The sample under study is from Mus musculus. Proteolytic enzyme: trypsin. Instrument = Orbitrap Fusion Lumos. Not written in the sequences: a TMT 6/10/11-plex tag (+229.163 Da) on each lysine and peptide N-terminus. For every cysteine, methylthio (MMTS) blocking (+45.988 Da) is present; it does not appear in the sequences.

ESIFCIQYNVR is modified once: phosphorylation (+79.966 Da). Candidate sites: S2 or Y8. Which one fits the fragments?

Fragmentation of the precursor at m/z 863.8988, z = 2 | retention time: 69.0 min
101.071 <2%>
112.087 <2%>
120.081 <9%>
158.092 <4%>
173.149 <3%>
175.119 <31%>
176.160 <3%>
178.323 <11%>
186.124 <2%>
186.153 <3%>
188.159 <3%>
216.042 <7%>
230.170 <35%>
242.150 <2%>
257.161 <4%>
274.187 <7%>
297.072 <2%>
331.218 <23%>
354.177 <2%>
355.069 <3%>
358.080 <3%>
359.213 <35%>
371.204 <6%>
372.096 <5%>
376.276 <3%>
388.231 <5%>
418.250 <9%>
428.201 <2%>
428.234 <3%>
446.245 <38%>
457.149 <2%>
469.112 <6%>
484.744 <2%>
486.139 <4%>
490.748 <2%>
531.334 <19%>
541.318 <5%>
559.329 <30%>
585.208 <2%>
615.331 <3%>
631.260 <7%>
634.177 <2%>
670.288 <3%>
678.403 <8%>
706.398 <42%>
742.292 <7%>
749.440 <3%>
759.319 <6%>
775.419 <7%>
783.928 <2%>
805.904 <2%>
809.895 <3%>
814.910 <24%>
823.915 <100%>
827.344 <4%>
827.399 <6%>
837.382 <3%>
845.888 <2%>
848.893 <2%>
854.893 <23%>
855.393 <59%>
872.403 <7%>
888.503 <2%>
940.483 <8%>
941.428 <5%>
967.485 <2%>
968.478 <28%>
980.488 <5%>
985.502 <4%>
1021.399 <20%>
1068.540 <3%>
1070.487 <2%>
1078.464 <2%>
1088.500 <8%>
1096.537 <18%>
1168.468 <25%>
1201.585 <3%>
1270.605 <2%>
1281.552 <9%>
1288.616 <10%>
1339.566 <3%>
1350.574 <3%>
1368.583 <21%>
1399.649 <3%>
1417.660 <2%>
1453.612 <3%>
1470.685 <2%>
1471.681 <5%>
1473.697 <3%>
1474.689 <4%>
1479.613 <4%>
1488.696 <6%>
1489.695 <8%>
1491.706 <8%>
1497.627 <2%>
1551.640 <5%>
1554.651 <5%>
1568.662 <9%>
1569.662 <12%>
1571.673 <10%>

The ions b2 at 446.245, b3 at 559.329 and b4 at 706.398 fit Y8 and not S2. Y8 is the modified position, so the peptide reads ESIFCIQY[Phospho]NVR.

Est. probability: 0.99
Fragment ions: 101.071 -> imm(Q) | 112.087 -> imm(R-NH3) | 120.081 -> imm(F) | 158.092 -> y1-NH3 | 175.119 -> y1 | 216.042 -> imm(Y(ph)) | 230.170 -> cleaved tag | 242.150 -> int IQ | 257.161 -> y2-NH3 | 274.187 -> y2 | 297.072 -> int FC | 331.218 -> a1 | 358.080 -> int Y[Phospho]N | 359.213 -> b1 | 371.204 -> y3-NH3 | 372.096 -> int QY[Phospho] | 388.231 -> y3 | 418.250 -> a2 | 428.234 -> b2-H2O | 446.245 -> b2 | 457.149 -> int Y[Phospho]NV | 486.139 -> int QY[Phospho]N | 531.334 -> a3 | 541.318 -> b3-H2O | 559.329 -> b3 | 585.208 -> int QY[Phospho]NV | 631.260 -> y4 | 634.177 -> int CIQY[Phospho] | 678.403 -> a4 | 706.398 -> b4 | 742.292 -> y5-NH3 | 759.319 -> y5 | 814.910 -> prec-H3PO4^2+ | 827.399 -> a5 | 837.382 -> b5-H2O | 854.893 -> prec-H2O^2+ | 855.393 -> b5 | 872.403 -> y6 | 940.483 -> a6 | 968.478 -> b6 | 1021.399 -> y7 | 1068.540 -> a7 | 1096.537 -> b7 | 1168.468 -> y8 | 1281.552 -> y9 | 1339.566 -> b8 | 1350.574 -> y10-H2O | 1368.583 -> y10 | 1453.612 -> b9